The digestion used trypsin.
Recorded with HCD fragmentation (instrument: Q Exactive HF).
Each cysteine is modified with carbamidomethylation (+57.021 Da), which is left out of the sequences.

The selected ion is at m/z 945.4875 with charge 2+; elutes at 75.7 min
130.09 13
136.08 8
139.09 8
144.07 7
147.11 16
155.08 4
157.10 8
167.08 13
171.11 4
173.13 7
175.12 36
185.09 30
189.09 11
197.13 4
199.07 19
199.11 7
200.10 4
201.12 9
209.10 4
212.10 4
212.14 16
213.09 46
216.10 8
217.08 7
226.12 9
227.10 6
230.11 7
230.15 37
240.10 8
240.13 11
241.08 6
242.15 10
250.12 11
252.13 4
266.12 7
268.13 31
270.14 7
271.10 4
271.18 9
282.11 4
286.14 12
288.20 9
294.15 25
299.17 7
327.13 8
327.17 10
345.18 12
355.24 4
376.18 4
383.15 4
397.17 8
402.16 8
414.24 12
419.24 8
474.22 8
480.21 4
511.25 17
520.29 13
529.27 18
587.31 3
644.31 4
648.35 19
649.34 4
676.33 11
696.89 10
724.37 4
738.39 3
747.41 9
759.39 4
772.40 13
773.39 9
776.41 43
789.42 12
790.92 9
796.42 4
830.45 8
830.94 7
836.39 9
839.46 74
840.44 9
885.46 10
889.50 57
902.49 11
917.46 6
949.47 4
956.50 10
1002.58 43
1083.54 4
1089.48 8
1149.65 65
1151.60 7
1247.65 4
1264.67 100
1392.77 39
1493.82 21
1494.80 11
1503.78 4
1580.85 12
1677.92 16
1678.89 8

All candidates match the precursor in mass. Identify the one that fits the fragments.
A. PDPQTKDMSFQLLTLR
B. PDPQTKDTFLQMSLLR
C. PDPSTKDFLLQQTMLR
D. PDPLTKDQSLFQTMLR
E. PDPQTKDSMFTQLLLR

PDPSTKDFLLQQTMLR, labeled C.

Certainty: 99%
Peak assignments:
y_1 +R: 175.12
y_2 +L: 288.20
y_3 +M: 419.24
y_4 +T: 520.29
y_5 +Q: 648.35
y_6 +Q: 776.41
y_7 +L: 889.50
y_8 +L: 1002.58
y_9 +F: 1149.65
y_10 +D: 1264.67
y_11 +K: 1392.77
y_11^2: 696.89
y_12 +T: 1493.82
y_12^2: 747.41
y_13 +S: 1580.85
y_13^2: 790.92
y_14 +P: 1677.92
y_14^2: 839.46
b_2 +PD: 213.09
b_4 +PS: 397.17
y_2-17: 271.18
y_6-17: 759.39
y_10-17: 1247.65
y_14-18^2: 830.45
y_14-17^2: 830.94
b_5-18: 480.21
a_2: 185.09
int. ST: 189.09
int. QT-18: 212.10
int. TK-18: 212.14
int. QT: 230.11
int. TK: 230.15
int. LQ: 242.15
int. PST-18: 268.13
int. PST: 286.14
int. TKD-18: 327.17
int. TKD: 345.18
int. LLQ: 355.24
int. DFL: 376.18
int. PSTKD: 529.27
int. PSTKDF: 676.33